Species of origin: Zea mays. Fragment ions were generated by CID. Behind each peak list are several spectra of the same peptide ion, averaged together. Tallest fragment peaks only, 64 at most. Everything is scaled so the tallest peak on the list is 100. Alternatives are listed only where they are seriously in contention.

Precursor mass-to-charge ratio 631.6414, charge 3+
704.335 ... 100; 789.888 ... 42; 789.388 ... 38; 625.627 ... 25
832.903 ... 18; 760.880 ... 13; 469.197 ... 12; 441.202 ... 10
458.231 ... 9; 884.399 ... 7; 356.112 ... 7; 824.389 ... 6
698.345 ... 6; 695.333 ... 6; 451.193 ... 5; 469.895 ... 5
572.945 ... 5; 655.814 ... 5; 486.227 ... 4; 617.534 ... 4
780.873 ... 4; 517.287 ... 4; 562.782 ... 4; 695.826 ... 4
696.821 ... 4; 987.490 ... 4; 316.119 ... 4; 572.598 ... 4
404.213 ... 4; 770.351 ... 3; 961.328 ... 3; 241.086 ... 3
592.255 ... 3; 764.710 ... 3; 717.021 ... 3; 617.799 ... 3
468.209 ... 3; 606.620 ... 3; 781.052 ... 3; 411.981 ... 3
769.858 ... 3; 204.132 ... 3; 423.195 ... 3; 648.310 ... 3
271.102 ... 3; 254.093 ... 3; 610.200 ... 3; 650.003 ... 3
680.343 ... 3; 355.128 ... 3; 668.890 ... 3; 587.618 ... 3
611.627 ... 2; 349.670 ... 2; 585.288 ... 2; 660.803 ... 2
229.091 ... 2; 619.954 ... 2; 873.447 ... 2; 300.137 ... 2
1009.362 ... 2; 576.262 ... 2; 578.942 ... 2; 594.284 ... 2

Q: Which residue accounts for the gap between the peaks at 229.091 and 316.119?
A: The residue mass of serine (S) is 87.032, which matches the gap of 87.028.

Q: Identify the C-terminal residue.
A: Residue: lysine (K).

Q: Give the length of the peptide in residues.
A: Residue count: 19.

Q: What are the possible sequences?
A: GGNSGLPADHNNELIEAGK
How sure: very high

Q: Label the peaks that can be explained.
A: 204.132 y2 | 229.091 b3 | 316.119 b4 | 355.128 b5-18 | 356.112 b5-17 | 404.213 y4 | 458.231 a6 | 468.209 b6-18 | 469.197 b6-17 | 486.227 b6 | 517.287 y5 | 562.782 y10(2+) | 625.627 prec-18(3+) | 655.814 y12(2+) | 695.333 y13-18(2+) | 695.826 y13-17(2+) | 704.335 y13(2+) | 760.880 y14(2+) | 780.873 y15-17(2+) | 789.388 y15(2+) | 789.888 y15(2+) 13C | 824.389 y16-17(2+) | 832.903 y16(2+) | 873.447 y8 | 987.490 y9